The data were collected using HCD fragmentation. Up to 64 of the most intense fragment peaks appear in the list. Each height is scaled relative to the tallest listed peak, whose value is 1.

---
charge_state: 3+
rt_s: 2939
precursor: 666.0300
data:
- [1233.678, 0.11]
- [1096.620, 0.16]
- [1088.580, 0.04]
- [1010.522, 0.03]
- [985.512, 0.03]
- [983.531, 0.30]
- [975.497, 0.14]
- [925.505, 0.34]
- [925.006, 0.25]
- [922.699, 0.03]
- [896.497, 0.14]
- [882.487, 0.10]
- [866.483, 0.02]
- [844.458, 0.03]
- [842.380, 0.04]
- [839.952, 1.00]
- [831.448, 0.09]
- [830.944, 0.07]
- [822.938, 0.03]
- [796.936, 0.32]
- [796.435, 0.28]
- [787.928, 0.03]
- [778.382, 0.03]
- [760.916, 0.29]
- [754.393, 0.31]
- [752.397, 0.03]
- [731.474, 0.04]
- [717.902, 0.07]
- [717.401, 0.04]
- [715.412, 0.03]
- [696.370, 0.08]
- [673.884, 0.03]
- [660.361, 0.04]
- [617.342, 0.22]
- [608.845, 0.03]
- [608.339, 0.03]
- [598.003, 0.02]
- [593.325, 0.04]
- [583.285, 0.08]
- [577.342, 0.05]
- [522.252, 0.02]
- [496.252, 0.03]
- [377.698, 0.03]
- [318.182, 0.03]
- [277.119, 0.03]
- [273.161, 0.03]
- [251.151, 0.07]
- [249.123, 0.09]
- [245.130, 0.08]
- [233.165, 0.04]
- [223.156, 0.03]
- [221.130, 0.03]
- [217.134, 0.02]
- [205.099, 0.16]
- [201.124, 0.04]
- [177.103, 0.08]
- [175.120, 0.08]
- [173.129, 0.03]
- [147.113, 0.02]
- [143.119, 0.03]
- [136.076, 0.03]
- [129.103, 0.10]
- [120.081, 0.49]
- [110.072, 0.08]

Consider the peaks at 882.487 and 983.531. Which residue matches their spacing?
The residue mass of threonine (T) is 101.048, which matches the gap of 101.044.

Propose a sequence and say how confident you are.
FGISASSLHLTKPTFFSR (0.99)

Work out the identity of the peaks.
110.07: imm. H
120.08: imm. F
173.13: internal IS-CO
175.12: y1
177.10: a2
201.12: internal IS
205.10: b2
221.13: internal TF-CO
223.16: internal LH-CO
249.12: internal TF
251.15: internal LH
318.18: b3
377.70: y6^2
598.00: y16^3
608.34: y10-H2O^2
608.85: y10-H2O^2+i
617.34: y10^2
673.88: y11^2
717.40: y12^2
752.40: y13-NH3^2
754.39: y6
760.92: y13^2
787.93: y14-NH3^2
796.44: y14^2
796.94: y14^2+i
830.94: y15-H2O^2
831.45: y15-H2O^2+i
839.95: y15^2
882.49: y7
896.50: y16^2
925.01: y17^2
925.51: y17^2+i
983.53: y8
1096.62: y9
1233.68: y10